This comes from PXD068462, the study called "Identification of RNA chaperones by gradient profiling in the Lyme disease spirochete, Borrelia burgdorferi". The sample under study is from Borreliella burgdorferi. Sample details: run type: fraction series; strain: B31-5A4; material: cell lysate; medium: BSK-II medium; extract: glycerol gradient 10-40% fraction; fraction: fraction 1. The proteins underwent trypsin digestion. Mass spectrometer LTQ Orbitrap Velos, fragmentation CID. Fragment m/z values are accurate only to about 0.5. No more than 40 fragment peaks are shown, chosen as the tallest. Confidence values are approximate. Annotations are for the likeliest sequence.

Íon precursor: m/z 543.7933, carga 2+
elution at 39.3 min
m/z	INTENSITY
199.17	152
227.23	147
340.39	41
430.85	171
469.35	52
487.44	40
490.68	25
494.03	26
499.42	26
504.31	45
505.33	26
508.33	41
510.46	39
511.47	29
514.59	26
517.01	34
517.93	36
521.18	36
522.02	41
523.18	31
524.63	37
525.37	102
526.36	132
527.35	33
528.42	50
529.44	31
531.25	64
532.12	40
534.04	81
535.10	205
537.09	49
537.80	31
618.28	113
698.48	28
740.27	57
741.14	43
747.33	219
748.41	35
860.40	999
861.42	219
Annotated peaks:
y4 504.31
y5 +N 618.28
y6 +E 747.33
y7 +L 860.40
y7++ 430.85
b2 +II 227.23
b3 +L 340.39
b4 +E 469.35
b6 +ND 698.48
a2 199.17
parent-H2O++ 535.10
y6 iso1 748.41
y7 iso1 861.42
Sequence: IILENDQNK (near certain)
Modified residues: none
Elemental formula: C46H79N13O17
Error: +0.3 ppm
Matched intensity: 67%
From protein: Methionine--tRNA ligase (metG, Q44951)
Protein positions: 674-682
Taxon: Borreliella burgdorferi
Observed mass: 1085.572 Da